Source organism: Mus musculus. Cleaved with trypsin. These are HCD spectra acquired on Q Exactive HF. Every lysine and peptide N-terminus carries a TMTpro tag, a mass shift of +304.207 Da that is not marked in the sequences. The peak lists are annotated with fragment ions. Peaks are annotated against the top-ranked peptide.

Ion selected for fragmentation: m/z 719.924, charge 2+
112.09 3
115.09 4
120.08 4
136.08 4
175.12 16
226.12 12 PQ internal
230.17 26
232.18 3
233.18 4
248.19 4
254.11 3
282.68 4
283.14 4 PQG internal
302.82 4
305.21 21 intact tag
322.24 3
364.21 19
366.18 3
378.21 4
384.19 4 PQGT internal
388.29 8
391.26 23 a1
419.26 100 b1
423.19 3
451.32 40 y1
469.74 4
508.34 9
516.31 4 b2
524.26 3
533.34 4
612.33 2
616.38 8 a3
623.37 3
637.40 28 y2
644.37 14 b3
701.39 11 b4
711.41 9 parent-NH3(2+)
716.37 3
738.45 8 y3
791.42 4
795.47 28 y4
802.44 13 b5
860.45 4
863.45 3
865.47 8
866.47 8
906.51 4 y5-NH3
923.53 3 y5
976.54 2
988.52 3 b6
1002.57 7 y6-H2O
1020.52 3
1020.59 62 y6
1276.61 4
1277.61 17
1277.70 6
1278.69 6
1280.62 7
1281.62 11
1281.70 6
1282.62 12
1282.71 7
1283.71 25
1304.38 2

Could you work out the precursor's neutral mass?
A neutral mass of 1437.833 Da follows from (m/z − 1.00728) × 2.

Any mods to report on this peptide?
The answer is no.

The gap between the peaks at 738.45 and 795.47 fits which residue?
The gap comes to 57.02. The residue that fits is glycine (G), residue mass 57.02.

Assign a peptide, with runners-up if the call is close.
NPQGTWK [near certain, 99%]

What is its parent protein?
Aldehyde oxidase 1 (Aox1, O54754), residues 1112 to 1118.

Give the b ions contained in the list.
b1, b2, b3, b4, b5 and b6.

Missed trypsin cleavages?
No.